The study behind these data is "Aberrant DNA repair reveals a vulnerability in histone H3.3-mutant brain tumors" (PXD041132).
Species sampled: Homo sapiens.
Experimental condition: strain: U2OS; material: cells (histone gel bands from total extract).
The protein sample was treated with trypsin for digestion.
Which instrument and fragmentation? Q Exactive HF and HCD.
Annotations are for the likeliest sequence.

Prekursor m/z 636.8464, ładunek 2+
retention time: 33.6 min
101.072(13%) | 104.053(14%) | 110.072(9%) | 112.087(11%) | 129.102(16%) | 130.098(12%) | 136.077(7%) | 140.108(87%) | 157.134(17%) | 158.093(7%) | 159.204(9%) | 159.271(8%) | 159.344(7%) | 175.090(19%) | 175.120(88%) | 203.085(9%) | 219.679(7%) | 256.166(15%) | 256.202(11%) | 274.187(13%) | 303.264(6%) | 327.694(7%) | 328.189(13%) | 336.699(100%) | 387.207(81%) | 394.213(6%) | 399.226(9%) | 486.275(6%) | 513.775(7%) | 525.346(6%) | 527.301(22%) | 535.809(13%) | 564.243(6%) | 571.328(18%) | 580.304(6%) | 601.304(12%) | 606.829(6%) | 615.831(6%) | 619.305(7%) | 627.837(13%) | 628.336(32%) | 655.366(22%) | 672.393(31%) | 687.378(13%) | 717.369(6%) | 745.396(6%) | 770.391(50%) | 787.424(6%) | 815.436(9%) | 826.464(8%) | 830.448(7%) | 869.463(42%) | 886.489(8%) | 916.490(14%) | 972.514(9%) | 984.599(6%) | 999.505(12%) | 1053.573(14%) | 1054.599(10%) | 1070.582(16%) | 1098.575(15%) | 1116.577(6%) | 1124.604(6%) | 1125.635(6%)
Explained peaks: 336.699 [y5++] | 175.120 [y1] | 387.207 [b3] | 770.391 [y6-NH3] | 869.463 [y7-NH3] | 628.336 [prec-NH3++] | 672.393 [y5] | 655.366 [y5-NH3] | 175.090 [a2] | 571.328 [y9++] | 1070.582 [a9] | 256.166 [AK[Propionyl] internal] | 1098.575 [b9] | 104.053 [immonium M] | 627.837 [prec-H2O++] | 535.809 [y8++] | 101.072 [immonium Q] | 274.187 [y2] | 328.189 [y5-NH3++] | 999.505 [b8] | 601.304 [b5] | 112.087 [immonium R-NH3] | 203.085 [b2] | 399.226 [K[Propionyl]VD internal] | 886.489 [y7] | 158.093 [y1-NH3] | 787.424 [y6] | 394.213 [y6++] | 486.275 [b4]
Sequence: MAK[Propionyl]VDQNRVR, probability 90%
Mods: propionylation on K3 | Precursor error: +1.1 ppm | Bond coverage: 7 of 9 | Organism: Homo sapiens | Measured neutral mass: 1271.678 Da